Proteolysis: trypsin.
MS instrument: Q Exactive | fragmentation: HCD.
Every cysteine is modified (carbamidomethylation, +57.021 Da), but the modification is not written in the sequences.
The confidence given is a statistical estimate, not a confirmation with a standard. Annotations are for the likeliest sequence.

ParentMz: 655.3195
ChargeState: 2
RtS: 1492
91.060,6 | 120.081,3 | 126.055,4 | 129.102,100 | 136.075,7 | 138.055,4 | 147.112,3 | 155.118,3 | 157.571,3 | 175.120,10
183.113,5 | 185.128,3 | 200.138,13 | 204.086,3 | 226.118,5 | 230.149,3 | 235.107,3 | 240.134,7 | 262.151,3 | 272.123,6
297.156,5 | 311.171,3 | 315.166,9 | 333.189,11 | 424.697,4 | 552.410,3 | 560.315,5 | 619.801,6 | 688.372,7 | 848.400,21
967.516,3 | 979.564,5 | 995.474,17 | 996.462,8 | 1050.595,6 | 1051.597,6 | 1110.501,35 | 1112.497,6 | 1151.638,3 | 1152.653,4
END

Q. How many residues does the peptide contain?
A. Length: 11 residues.

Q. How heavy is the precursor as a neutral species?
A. The m/z less the proton mass (1.00728), all multiplied by 2, is 1308.624 Da.

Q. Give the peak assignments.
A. [(1110.50, "y9"), (848.40, "y7"), (995.47, "y8"), (200.14, "b2"), (333.19, "y3"), (175.12, "y1"), (315.17, "b3"), (688.37, "y6"), (619.80, "y10(2+)"), (183.11, "b2-NH3"), (560.32, "y5"), (297.16, "b3-H2O"), (185.13, "internal IA"), (120.08, "imm. F"), (262.15, "y2")]

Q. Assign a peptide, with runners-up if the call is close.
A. AKDFCQNIASR
Conf.: very high